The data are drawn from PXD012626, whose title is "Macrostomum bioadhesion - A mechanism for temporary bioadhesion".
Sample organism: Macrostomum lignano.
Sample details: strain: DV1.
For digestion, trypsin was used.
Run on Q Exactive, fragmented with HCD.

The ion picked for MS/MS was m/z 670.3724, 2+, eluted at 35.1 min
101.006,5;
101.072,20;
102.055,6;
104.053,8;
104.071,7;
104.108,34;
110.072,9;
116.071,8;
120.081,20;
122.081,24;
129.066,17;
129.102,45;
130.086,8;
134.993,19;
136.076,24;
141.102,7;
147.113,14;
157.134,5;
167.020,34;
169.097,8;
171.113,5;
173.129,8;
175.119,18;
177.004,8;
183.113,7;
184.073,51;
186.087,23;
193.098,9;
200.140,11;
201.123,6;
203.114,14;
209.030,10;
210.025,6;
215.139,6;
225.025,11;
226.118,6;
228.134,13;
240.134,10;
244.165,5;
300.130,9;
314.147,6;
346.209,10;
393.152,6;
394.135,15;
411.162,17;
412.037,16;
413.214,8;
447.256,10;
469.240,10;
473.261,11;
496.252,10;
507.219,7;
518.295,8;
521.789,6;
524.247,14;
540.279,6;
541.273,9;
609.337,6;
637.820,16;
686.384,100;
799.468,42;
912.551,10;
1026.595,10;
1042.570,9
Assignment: GAGQNIIPAATGAAK
How sure: 99%
Modified residues: none; Formula: C57H98N18O19; Calculated mass: 1338.7256 Da; Cleavages seen: 10 of 14; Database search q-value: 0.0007; Observed mass: 1338.730 Da
Assigned peaks: 686.384 is y8, 129.102 is y1-H2O, 799.468 is y9, 186.087 is b3, 101.072 is a2, 411.162 is b5-NH3, 129.066 is b2, 147.113 is y1, 524.247 is b6-NH3, 200.140 is y2-H2O, 1026.595 is y11, 240.134 is int. PAA, 346.209 is y4, 912.551 is y10, 469.240 is int. PAATGA, 447.256 is y5, 300.130 is int. GQN, 541.273 is b6, 413.214 is int. GQNI, 130.086 is y1-NH3, 518.295 is y6, 201.123 is y2-NH3, 314.147 is b4